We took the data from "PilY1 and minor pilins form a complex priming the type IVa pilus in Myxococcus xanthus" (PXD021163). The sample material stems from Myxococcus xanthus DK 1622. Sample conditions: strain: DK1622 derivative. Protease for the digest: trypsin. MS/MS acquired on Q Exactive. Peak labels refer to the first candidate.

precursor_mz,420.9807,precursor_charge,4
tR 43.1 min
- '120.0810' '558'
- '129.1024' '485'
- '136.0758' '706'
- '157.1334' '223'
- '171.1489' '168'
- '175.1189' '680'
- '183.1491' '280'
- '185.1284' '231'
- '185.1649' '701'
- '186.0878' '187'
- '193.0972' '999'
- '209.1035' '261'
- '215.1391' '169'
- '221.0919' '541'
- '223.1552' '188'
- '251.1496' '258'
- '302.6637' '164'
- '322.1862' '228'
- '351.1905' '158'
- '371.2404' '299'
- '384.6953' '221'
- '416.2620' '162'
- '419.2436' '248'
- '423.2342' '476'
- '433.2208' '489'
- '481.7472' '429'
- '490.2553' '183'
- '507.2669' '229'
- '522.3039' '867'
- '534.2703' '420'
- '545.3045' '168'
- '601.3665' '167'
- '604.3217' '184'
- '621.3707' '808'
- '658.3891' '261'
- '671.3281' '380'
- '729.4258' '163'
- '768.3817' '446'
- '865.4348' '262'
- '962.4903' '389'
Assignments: y(1)+ = 175.1189; a(2)+ = 185.1649; internal AHL = 322.1862; y(6)++ = 384.6953; y(3)+ = 419.2436; y(7)++ = 433.2208; y(8)++ = 481.7472; y(13)+++ = 490.2553; y(4)+ = 534.2703; y(5)+ = 671.3281; y(6)+ = 768.3817; y(7)+ = 865.4348; y(8)+ = 962.4903
Ranked matches: {"VLGQAHLPPPHDMLR": "99%"}
PTMs: none; Chemical formula: C75H121N23O19S; Calculated monoisotopic mass: 1679.8930 Da; Precursor mass error: +0.4 ppm; Explained intensity: 35%; Bond coverage: 8 of 14; Source protein: Acetyltransferase, GNAT family (MXAN_3439, Q1D6T7); Observed mass: 1679.894 Da